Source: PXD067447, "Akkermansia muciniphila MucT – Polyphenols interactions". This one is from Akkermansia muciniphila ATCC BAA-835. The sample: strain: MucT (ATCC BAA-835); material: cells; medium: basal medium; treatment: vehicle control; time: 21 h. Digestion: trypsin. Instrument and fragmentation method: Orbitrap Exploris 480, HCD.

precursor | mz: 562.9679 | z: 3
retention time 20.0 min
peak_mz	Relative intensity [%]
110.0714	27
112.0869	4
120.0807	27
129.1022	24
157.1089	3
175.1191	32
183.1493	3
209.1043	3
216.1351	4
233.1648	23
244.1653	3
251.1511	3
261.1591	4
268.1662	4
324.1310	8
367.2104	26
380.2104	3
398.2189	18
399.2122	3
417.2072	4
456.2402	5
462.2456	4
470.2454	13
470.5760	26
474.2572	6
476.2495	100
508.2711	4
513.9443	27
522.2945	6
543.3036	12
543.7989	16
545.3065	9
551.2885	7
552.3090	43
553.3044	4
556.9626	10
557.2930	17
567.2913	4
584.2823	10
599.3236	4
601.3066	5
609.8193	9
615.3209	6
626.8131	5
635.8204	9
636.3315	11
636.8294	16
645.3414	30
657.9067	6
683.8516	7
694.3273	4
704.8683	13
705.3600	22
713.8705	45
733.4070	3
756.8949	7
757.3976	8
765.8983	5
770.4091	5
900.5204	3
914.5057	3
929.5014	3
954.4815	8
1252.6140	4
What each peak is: {"110.0714": "imm H", "112.0869": "imm R-NH3", "120.0807": "imm F", "157.1089": "y1-H2O+", "175.1191": "y1+", "209.1043": "int. HA", "233.1648": "a2+", "251.1511": "int. LH", "261.1591": "b2+", "324.1310": "int. HAD", "367.2104": "y6++", "380.2104": "b3-H2O+", "398.2189": "b3+", "476.2495": "y12+++", "513.9443": "y13+++", "543.3036": "y9-H2O++", "543.7989": "y9-NH3++", "552.3090": "y9++", "556.9626": "precursor-H2O+++", "557.2930": "precursor-NH3+++", "584.2823": "b5+", "601.3066": "y10-NH3++", "609.8193": "y10++", "636.3315": "y11-H2O++", "636.8294": "y11-NH3++", "645.3414": "y11++", "704.8683": "y12-H2O++", "705.3600": "y12-NH3++", "713.8705": "y12++", "733.4070": "y6+", "756.8949": "b13++", "757.3976": "b13++ isotope", "770.4091": "y13++", "954.4815": "b8+"}
Suggested sequence: FLHADVRDASLMRR, probability 99%
Monoisotopic mass: 1685.8784 Da
Matched intensity: 76%
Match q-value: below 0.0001
Species: Akkermansia muciniphila
Precursor neutral mass: 1685.882 Da
Order not fixed by the main ion series: V6-D8, A9-R13